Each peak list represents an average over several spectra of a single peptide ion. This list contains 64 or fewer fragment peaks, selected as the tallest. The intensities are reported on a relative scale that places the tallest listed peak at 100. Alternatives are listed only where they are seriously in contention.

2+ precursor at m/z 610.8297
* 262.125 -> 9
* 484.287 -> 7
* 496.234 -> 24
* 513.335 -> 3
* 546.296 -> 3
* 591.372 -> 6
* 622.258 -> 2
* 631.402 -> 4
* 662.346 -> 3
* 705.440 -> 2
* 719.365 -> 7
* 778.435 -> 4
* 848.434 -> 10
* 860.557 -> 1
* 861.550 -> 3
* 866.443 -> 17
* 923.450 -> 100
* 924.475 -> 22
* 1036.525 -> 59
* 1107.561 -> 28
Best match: LALGEQLYADK (prob. 99%)
Elemental formula: C55H89N13O18
Explained intensity: 80%
Organism: Escherichia coli
Peak annotations: b5 at 484.287, y4 at 496.234, y6-H2O at 719.365, y7-H2O at 848.434, y7 at 866.443, y8 at 923.450, y9 at 1036.525, y10 at 1107.561

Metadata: The sample material stems from Escherichia coli. Fragmented using HCD.